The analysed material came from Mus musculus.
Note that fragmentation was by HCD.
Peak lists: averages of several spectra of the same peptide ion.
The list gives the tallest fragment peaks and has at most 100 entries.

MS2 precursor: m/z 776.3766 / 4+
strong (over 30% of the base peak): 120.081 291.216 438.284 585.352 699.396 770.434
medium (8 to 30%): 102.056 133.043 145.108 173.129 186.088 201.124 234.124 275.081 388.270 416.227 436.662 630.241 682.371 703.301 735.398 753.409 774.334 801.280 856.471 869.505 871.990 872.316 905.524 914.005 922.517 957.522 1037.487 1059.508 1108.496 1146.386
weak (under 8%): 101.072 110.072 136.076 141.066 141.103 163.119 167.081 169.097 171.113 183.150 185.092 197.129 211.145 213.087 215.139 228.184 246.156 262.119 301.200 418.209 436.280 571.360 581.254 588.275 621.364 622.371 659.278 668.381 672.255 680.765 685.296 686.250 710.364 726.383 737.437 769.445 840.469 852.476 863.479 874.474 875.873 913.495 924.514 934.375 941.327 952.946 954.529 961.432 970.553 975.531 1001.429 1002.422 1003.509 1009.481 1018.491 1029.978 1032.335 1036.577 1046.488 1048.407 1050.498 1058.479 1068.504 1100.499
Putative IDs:
  (+144.10)-TTS(+79.97)GDDAC(+57.02)NLTSFRPATLTVANFFK(+144.10) (low)
  (+144.10)-TT(+79.97)SGDDAC(+57.02)NLTSFRPATLTVANFFK(+144.10) (low)
Same sequence; the site is what is uncertain.
Taxon: Mus musculus
Ions assigned (first sequence):
  120.081 immonium F
  133.043 immonium C(cam)
  141.103 int. PA-CO
  145.108 intact tag
  169.097 int. PA
  171.113 int. VA
  173.129 int. TV-CO
  186.088 int. AN
  197.129 int. LT-H2O
  201.124 int. TV
  215.139 int. LT
  234.124 int. NF-CO
  246.156 b1
  262.119 int. NF
  275.081 int. C(+57.02)N
  291.216 y1
  416.227 b3-H3PO4
  438.284 y2
  585.352 y3
  588.275 b5-H3PO4
  668.381 y11-NH3^2
  682.371 y4-NH3
  686.250 b5
  699.396 y4
  703.301 b6-H3PO4
  753.409 y5-NH3
  770.434 y5
  774.334 b7-H3PO4
  801.280 b6
  852.476 y6-NH3
  863.479 y14-NH3^2
  869.505 y6
  871.990 y14^2
  872.316 b7
  875.873 b14^2
  914.005 y15-NH3^2
  922.517 y15^2
  934.375 b8-H3PO4
  970.553 y7
  1001.429 b17-H2O^2
  1032.335 b8
  1048.407 b9-H3PO4
  1058.479 b18-NH3^2
  1068.504 b19-H3PO4^2
  1108.496 b19-H2O^2
  1146.386 b9